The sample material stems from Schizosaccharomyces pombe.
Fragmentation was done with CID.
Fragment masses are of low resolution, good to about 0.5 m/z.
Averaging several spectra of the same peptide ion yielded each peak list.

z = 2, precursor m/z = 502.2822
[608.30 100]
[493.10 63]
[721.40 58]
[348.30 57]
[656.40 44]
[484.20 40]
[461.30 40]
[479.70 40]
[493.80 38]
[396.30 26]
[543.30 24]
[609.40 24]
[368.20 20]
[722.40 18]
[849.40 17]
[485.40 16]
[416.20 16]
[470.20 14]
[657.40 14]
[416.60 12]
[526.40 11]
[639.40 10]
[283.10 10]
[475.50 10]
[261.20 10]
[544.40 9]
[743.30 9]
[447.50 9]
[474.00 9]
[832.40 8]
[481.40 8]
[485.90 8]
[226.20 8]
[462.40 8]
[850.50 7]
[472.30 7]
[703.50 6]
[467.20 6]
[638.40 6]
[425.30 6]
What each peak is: 261.20 [y2 +NK], 348.30 [y3 +S], 461.30 [y4 +I], 608.30 [y5 +F], 721.40 [y6 +I], 849.40 [y7 +Q], 425.30 [y7++], 474.00 [y8++ +P], 283.10 [b3 +GPQ], 396.30 [b4 +I], 543.30 [b5 +F], 656.40 [b6 +I], 743.30 [b7 +S], 703.50 [y6-H2O], 638.40 [b6-H2O], 639.40 [b6-NH3], 368.20 [a4], 493.10 [p-H2O++], 462.40 [y4 isotope], 544.40 [b5 isotope], 609.40 [y5 isotope], 657.40 [b6 isotope], 722.40 [y6 isotope], 850.50 [y7 isotope]
Candidate: GPQIFISNK [99%]
From protein: Importin-alpha re-exporter (kap109, O13671) | Taxon: Schizosaccharomyces pombe